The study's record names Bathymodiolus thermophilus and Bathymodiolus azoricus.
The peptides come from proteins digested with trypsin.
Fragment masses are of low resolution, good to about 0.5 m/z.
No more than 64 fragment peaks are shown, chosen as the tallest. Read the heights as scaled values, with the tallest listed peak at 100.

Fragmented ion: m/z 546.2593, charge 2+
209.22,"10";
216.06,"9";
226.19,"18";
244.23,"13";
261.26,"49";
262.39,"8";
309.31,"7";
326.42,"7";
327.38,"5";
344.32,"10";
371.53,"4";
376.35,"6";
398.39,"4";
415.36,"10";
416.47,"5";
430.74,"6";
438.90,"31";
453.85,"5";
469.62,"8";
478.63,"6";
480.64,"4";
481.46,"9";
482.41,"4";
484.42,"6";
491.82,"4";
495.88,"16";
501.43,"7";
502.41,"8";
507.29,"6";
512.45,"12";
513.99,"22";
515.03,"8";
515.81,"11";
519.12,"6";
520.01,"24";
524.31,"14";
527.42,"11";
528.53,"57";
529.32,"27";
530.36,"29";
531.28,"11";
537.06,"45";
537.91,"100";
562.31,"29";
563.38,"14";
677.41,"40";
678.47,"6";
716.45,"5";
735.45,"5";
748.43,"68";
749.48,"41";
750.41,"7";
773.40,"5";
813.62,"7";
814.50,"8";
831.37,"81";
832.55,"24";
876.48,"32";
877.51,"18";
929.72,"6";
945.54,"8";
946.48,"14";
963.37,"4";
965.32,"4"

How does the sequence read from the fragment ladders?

Converting the precursor at m/z 546.2593 (2+) to neutral mass gives 1090.504 Da.

Reading from the C-terminal end, the y series starts at water plus a proton (19.018):
y2 261.26: +242.24 = a gap consistent with E + L/I, or K/Q + N
y3 376.35: +115.09 = D
y4 562.31: +185.96 = W
y5 677.41: +115.10 = D
y6 748.43: +71.02 = A
y7 876.48: +128.05 = K/Q
The whole peptide (MH+) lies 215.03 above the last y ion, matching a gap consistent with K/Q + S, or N + T

b ladder from the N-terminus, baseline proton = 1.007:
b2 216.06: +215.05 = a gap consistent with K/Q + S, or N + T
b3 344.32: +128.26 = K/Q
b4 415.36: +71.04 = A
b5 530.36: +115.00 = D
b6 716.45: +186.09 = W
b7 831.37: +114.92 = D
b8 945.54: +114.17 = N
From the last b ion to the whole peptide (MH+, less water): 127.96 = K/Q

Combined: {215.05}(K/Q)ADWDN(K/Q). These steps give only the mass of each gap.

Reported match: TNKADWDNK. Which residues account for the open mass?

TN accounts for the 215.05 gap (calc. 215.091).
The peptide's calculated mass is 1090.504 Da.

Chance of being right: 0.99
Explained peaks:
- 216.06: b2
- 244.23: y2-NH3
- 261.26: y2
- 326.42: b3-H2O
- 344.32: b3
- 376.35: y3
- 398.39: b4-NH3
- 415.36: b4
- 438.90: y7 2+
- 495.88: y8 2+
- 530.36: b5
- 531.28: b5 iso1
- 537.06: parent-H2O 2+
- 562.31: y4
- 563.38: y4 iso1
- 677.41: y5
- 678.47: y5 iso1
- 716.45: b6
- 748.43: y6
- 749.48: y6 iso1
- 814.50: b7-NH3
- 831.37: b7
- 832.55: b7 iso1
- 876.48: y7
- 877.51: y7 iso1
- 945.54: b8